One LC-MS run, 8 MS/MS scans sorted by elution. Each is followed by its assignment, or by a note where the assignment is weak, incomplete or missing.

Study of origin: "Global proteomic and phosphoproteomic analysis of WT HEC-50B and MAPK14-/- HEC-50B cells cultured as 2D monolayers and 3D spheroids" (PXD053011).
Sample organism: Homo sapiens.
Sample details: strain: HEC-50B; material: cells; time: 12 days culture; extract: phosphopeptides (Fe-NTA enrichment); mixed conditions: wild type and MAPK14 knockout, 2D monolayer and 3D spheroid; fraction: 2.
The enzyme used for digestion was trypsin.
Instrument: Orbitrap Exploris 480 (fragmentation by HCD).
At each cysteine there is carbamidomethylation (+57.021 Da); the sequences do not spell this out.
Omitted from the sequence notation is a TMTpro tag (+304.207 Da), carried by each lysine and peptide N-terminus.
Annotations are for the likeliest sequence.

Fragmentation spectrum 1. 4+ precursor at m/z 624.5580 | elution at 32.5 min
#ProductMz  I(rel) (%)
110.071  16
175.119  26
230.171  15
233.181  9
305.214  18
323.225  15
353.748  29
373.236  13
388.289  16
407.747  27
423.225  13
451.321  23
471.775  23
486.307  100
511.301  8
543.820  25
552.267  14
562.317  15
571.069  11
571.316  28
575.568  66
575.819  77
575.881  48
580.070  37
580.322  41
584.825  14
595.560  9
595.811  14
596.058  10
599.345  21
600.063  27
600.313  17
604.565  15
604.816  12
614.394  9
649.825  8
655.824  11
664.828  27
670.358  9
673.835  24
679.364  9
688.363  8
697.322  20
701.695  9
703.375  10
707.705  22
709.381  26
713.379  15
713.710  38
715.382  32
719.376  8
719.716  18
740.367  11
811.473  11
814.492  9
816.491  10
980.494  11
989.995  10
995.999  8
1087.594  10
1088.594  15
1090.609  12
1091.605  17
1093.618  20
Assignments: Imm-H 110.071, y1 175.119, cleaved tag 305.214, b4^2+ 373.236, b5-H3PO4^2+ 407.747, b6-H3PO4^2+ 471.775, y5^2+ 486.307, y6^2+ 543.820, precursor-H3PO4^4+ 600.063, precursor-H3PO4^4+ isotope 600.313, b3-NH3 614.394, y9-H3PO4^2+ 679.364, b5-H3PO4 814.492
Likeliest peptide: RGLNS(ph)QSS(ph)DDHLNKR
Assignment confidence: low, 50%
Runners-up: RGLNS(ph)QS(ph)SDDHLNKR - low, 40%
The site of the modification is ambiguous.

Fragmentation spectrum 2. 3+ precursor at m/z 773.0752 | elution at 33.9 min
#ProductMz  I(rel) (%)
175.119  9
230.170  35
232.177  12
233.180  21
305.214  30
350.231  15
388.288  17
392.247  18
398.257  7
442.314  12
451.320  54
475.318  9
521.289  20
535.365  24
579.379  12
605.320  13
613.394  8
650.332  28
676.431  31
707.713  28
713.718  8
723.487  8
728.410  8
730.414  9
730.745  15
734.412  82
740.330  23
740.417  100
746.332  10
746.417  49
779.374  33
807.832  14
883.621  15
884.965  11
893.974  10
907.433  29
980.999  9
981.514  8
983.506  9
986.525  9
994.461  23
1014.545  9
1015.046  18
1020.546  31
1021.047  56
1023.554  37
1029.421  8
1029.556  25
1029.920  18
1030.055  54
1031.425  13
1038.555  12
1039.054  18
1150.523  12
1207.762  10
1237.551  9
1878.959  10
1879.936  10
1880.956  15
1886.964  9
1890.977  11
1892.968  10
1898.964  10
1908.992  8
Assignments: cleaved tag 305.214, b1 392.247, y2^2+ 442.314, y1 451.320, b2 521.289, y4^2+ 535.365, y6-H3PO4^2+ 613.394, b3 650.332, precursor-H3PO4^3+ 740.417, b4 779.374, y2 883.621, b11-H3PO4^2+ 884.965, b5 907.433, b6 994.461, b8-H3PO4 1150.523, b9-H3PO4 1237.551
Likeliest peptide: SEEEQSSS(ph)SVKK
Assignment confidence: low, 60%
Runners-up: SEEEQSS(ph)SSVKK - very low, 30%
The site of the modification is ambiguous.
Protein's organism: Homo sapiens

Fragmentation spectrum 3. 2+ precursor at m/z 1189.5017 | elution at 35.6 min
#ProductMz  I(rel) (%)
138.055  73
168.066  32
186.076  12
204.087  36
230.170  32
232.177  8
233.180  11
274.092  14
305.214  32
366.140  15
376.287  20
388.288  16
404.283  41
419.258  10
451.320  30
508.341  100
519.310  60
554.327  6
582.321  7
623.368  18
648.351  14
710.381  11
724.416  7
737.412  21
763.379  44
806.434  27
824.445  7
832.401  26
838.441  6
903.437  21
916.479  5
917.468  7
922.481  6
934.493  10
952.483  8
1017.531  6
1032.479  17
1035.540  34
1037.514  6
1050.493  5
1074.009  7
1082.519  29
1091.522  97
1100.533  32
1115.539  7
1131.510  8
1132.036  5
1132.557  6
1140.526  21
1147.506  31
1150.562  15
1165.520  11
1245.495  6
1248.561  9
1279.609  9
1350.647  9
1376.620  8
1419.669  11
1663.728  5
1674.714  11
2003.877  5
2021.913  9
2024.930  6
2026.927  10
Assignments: cleaved tag 305.214, a1 376.287, b1 404.283, y1 451.320, y2 508.341, b2 519.310, y3 623.368, b3 648.351, y4 737.412, b4 763.379, y5-H3PO4 806.434, b5-H3PO4 832.401, b6-H3PO4 903.437, y6-H3PO4 934.493, y7-H3PO4 1035.540, b8-H3PO4 1147.506, y8-H3PO4 1150.562, b8 1245.495, y9-H3PO4 1279.609, y10-H3PO4 1350.647, b10-H3PO4 1376.620
Likeliest peptide: VDEDS(ph)AEDTQS(ph)NDGK
Assignment confidence: medium, 70%
Runners-up: VDEDS(ph)AEDT(ph)QSNDGK - very low, 30%
The site of the modification is ambiguous.
Protein's organism: Homo sapiens

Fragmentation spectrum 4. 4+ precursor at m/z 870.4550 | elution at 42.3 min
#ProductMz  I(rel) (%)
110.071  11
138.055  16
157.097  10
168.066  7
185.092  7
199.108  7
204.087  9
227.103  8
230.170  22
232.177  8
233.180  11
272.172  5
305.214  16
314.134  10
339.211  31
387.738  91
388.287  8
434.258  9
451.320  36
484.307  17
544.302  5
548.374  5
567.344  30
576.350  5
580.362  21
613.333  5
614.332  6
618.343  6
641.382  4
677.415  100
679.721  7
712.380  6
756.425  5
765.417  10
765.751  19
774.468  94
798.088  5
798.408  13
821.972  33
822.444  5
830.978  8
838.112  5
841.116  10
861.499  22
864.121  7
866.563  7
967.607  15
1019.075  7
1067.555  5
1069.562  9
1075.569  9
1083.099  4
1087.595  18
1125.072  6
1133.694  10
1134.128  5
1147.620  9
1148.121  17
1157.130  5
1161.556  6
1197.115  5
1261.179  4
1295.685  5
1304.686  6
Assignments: int SP-CO 157.097, int SP 185.092, int TP 199.108, int EP 227.103, cleaved tag 305.214, int PES 314.134, y3^2+ 339.211, y4^2+ 387.738, b1 434.258, y1 451.320, b3^2+ 484.307, y7^2+ 544.302, b5-H3PO4^2+ 567.344, y2 580.362, y3 677.415, y4 774.468, int KTPS(ph) 798.408, y5 861.499, b2 866.563, b3 967.607, b11-H3PO4^2+ 1083.099, y7 1087.595, b12-H3PO4^2+ 1147.620, b12-H3PO4^2+ isotope 1148.121
Likeliest peptide: EKTPS(ph)PKEEDEEPESPPEK
Assignment confidence: high, 99%
Protein's organism: Homo sapiens

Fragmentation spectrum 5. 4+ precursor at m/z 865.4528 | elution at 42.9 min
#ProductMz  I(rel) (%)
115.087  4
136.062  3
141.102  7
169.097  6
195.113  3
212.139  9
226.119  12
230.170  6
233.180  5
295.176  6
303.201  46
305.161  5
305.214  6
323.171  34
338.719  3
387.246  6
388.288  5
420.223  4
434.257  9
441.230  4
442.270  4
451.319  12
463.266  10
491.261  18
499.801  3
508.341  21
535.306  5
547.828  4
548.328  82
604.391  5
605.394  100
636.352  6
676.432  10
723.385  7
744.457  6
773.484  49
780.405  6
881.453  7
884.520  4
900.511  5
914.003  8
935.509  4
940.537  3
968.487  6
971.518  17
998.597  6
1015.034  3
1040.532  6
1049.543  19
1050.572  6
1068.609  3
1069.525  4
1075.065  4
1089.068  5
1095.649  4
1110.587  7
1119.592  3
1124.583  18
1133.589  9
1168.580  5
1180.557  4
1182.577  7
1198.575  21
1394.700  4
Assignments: int PA-CO 141.102, int PA 169.097, int PP 195.113, int PQ 226.119, y3^2+ 303.201, cleaved tag 305.214, int PPQ 323.171, y4^2+ 338.719, y5^2+ 387.246, int PPQP 420.223, b1 434.257, y1 451.319, int PAPPQ 491.261, y7^2+ 499.801, y2 508.341, b2 535.306, y8^2+ 548.328, y3 605.394, b3 636.352, y4 676.432, b4 723.385, y5 773.484, b5 780.405, b6 881.453, y6-NH3 884.520, b12^2+ 914.003, b7 968.487, y7 998.597, b8 1069.525, y8 1095.649, b9-H2O 1180.557, b9 1198.575, b11 1394.700
Likeliest peptide: ETTSGTSTEPVKNS(ph)SPAPPQPAPGK picked at isotope +1
Assignment confidence: fairly high, 90%

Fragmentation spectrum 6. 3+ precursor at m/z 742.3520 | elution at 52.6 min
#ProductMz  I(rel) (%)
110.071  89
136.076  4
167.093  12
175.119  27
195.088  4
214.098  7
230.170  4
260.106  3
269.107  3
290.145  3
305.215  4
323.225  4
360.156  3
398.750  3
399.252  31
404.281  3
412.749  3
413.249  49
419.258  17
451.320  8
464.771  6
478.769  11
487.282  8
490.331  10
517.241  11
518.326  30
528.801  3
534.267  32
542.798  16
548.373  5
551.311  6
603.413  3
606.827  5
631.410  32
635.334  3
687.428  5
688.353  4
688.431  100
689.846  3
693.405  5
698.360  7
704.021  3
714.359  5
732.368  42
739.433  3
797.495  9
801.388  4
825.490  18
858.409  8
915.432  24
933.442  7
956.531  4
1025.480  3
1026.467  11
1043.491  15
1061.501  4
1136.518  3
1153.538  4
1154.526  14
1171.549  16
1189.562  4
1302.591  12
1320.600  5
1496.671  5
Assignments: Imm-H 110.071, int GH-CO 167.093, y1 175.119, int GH 195.088, int MQ 260.106, int HM 269.107, y2 290.145, cleaved tag 305.215, int PFD 360.156, b5^2+ 413.249, b1 419.258, b6^2+ 478.769, a2 490.331, y4-NH3 517.241, b2 518.326, y4 534.267, b7^2+ 542.798, a3 603.413, b8^2+ 606.827, b3 631.410, b9^2+ 635.334, b4 688.431, b11-H3PO4^2+ 698.360, y6-H2O 714.359, y6 732.368, a5 797.495, y7-H3PO4 801.388, b5 825.490, y8-H3PO4 858.409, y9-H3PO4 915.432, b6 956.531, y10-H3PO4 1043.491, y11-H3PO4 1171.549, y12-H3PO4 1302.591, y14-H3PO4 1496.671
Likeliest peptide: NVLGHMQQGGS(ph)PTPFDR
Assignment confidence: high, 99%
Protein's organism: Homo sapiens

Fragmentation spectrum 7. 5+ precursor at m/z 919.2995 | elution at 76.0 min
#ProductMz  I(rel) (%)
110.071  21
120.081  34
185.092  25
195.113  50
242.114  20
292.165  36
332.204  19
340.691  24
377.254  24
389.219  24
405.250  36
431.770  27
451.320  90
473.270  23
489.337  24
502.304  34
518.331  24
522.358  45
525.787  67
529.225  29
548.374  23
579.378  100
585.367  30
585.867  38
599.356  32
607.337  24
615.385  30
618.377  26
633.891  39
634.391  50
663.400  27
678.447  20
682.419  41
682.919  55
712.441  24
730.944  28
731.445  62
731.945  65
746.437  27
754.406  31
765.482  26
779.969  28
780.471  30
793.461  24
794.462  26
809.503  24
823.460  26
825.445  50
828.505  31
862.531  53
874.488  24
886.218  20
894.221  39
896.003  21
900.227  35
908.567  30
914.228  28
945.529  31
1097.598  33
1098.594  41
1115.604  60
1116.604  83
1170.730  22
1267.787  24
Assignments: int PGS 242.114, int PPP 292.165, int PPPP 389.219, int PPPL 405.250, y6^2+ 431.770, y1 451.320, b2 489.337, int PPPPL 502.304, int PPPLL 518.331, y2 522.358, int PGSSAE 529.225, y3 579.378, y9^2+ 585.367, y9^2+ isotope 585.867, int PPPPPL 599.356, int PPPPLL 615.385, b3 618.377, y10^2+ 633.891, y10^2+ isotope 634.391, y4 678.447, y11^2+ 682.419, y11^2+ isotope 682.919, y12^2+ 730.944, b4 746.437, y5 765.482, y6 862.531, b5 874.488, b6 945.529, b8-H3PO4 1115.604, b8-H3PO4 isotope 1116.604
Likeliest peptide: ALEQQAST(ph)PPPPPPPPLLPGSSAEPPPPPPPPPLPSVGAK
Assignment confidence: low, 45%
Runners-up: ALEQQAS(ph)TPPPPPPPPLLPGSSAEPPPPPPPPPLPSVGAK - very low, 35%; ALEQQASTPPPPPPPPLLPGS(ph)SAEPPPPPPPPPLPSVGAK - very low, 5%; ALEQQASTPPPPPPPPLLPGSS(ph)AEPPPPPPPPPLPSVGAK - very low, 5%
The site of the modification is ambiguous.
Protein's organism: Homo sapiens

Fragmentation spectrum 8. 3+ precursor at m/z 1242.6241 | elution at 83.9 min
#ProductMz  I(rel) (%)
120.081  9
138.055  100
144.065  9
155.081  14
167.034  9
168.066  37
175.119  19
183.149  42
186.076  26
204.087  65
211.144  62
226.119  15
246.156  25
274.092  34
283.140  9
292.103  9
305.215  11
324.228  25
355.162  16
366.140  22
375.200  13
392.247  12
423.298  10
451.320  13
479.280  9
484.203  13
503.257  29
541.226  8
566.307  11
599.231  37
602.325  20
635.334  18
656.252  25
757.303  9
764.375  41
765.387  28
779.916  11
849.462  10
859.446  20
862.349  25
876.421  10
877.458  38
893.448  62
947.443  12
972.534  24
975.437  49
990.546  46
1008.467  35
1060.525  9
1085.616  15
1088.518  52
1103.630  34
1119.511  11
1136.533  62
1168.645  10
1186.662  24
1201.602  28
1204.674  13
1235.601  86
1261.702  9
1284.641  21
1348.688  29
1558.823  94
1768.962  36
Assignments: int GP 155.081, y1 175.119, int PL-CO 183.149, int PL 211.144, int PGA 226.119, y2 246.156, int GPGA 283.140, cleaved tag 305.215, int LPL 324.228, int PGAE 355.162, y3 375.200, b1 392.247, int PLIV 423.298, b2 479.280, int PGAEE 484.203, y4 503.257, b3 566.307, int PGAEED 599.231, y5 602.325, b4-H3PO4 635.334, b5-H3PO4 764.375, y6 765.387, y13^2+ 779.916, b5 862.349, y7-NH3 876.421, b6-H3PO4 877.458, y7 893.448, a6 947.443, b6 975.437, b7-H3PO4 990.546, y8 1008.467, a7 1060.525, b7 1088.518, b8-H3PO4 1103.630, y9-NH3 1119.511, y9 1136.533, b8 1201.602, b9-H3PO4 1204.674, y10 1235.601, b10-H3PO4 1261.702, b9-H2O 1284.641, y11 1348.688, y13 1558.823, y15 1768.962
Likeliest peptide: SSSS(ph)ELLLTGPGAEEDPLPLIVQDQYVQEAR
Assignment confidence: medium, 80%
Runners-up: SSS(ph)SELLLTGPGAEEDPLPLIVQDQYVQEAR - very low, 15%
The site of the modification is ambiguous.
Protein's organism: Homo sapiens